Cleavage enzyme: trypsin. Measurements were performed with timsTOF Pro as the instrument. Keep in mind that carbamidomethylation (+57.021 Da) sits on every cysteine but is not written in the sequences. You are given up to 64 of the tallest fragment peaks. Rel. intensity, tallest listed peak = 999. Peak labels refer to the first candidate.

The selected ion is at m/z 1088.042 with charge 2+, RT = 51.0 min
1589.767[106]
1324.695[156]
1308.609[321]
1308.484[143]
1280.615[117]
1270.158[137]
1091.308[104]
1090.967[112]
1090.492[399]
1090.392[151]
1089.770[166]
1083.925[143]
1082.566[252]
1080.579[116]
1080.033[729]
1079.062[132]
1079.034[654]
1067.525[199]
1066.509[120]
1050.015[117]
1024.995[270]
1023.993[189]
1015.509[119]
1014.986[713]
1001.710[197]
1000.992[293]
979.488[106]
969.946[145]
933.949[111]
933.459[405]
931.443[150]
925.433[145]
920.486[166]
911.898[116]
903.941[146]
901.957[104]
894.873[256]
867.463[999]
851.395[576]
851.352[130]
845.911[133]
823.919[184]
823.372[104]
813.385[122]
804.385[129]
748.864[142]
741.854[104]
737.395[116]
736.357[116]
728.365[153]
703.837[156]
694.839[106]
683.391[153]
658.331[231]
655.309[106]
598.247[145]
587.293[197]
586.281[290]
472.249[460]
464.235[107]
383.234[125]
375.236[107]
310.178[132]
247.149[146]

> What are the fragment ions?
867.463 [y7], 1014.986 [b17^2], 1079.034 [parent-18^2], 851.395 [b7], 472.249 [b4], 933.459 [b16^2], 1308.609 [b11], 586.281 [y4], 1082.566 [y9], 1324.695 [y11], 310.178 [y2], 736.357 [b6], 694.839 [b12-17^2], 979.488 [b8], 1589.767 [b14]

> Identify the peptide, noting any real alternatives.
SRLDTYDKNTNPIAEFYK
Reliability: high, 99%

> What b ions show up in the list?
b4, b6, b7, b8, b11, b14, b16 and b17.

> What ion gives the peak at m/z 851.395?
The peak at m/z 851.395 comes from b7, that is, the first 7 residues (SRLDTYD), charge 1+.

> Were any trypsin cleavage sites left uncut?
Missed after R2 and K8; count 2.

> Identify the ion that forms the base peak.
m/z 867.463, ion y7, the last 7 residues (PIAEFYK), charge 1+.